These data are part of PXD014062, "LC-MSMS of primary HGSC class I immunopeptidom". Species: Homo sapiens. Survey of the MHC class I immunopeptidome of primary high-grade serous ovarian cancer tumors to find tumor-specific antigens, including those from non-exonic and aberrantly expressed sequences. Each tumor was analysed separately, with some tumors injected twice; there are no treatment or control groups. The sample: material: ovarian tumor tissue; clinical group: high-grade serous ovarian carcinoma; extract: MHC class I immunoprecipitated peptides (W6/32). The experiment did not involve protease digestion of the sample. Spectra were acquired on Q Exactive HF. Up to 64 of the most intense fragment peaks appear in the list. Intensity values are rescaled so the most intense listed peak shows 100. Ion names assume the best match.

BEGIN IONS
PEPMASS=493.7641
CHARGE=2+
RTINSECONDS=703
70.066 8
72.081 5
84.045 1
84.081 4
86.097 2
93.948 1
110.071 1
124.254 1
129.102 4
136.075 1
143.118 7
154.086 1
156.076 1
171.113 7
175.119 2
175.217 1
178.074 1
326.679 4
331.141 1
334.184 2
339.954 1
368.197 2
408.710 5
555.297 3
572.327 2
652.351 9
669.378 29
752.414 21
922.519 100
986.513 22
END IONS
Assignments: 175.12 = y1 +R, 572.33 = y5, 669.38 = y6 +P, 408.71 = y7++ +M(ox), 171.11 = b2 +AV, 555.30 = y5-NH3, 652.35 = y6-NH3, 326.68 = y6-NH3++, 752.41 = y7-CH4SO, 143.12 = a2, 986.51 = p, 70.07 = imm. P, 72.08 = imm. V
Leading candidate: AVM(ox)PPGRSR (confidence 99%)
Molecular formula: C40H71N15O12S; Error: +0.9 ppm; Backbone bonds with an ion: 4 of 8; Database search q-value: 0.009; Protein match: Epidermal growth factor receptor kinase substrate 8-like protein 1 (EPS8L1, Q8TE68); Measured neutral mass: 985.514 Da